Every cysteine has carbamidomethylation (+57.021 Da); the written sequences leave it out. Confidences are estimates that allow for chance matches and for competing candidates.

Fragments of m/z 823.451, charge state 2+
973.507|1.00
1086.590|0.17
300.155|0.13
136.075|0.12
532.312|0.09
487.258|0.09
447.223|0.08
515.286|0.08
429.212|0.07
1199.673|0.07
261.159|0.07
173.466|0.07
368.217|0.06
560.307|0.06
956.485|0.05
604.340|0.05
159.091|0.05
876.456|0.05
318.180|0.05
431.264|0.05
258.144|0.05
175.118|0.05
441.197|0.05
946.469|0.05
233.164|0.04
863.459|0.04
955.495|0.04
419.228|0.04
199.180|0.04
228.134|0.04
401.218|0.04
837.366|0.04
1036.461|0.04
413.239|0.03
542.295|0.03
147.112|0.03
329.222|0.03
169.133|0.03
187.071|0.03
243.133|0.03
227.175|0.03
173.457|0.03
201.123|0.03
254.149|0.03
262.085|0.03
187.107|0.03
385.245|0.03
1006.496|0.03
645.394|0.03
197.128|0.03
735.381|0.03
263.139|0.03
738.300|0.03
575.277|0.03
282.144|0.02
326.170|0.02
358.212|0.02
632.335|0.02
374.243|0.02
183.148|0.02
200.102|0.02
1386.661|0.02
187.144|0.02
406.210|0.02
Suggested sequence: EGLFLLPPFGAEISR [high]
Elemental formula: C78H120N18O21; Matched intensity: 64%; Precursor neutral mass: 1644.887 Da
Identified fragments: {"y1": 175.118, "b2": 187.071, "internal LL-CO": 199.180, "internal IS": 201.123, "internal LL": 227.175, "internal LF-CO": 233.164, "internal EI": 243.133, "internal LF": 261.159, "b3-H2O": 282.144, "b3": 300.155, "internal GLF": 318.180, "internal LFL": 374.243, "a4": 419.228, "b4-H2O": 429.212, "internal GLFL": 431.264, "b4": 447.223, "y9²⁺": 487.258, "a5": 532.312, "b5-H2O": 542.295, "b5": 560.307, "y6": 632.335, "y8": 876.456, "y9-H2O": 955.495, "y9-NH3": 956.485, "y9": 973.507, "y10": 1086.590, "y11": 1199.673}

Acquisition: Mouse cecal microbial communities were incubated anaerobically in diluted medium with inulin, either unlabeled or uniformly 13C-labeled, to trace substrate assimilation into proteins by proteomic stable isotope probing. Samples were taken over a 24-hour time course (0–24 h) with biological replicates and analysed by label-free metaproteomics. Proteins were subjected to digestion with trypsin. Spectra from Orbitrap Fusion, fragmentation method HCD.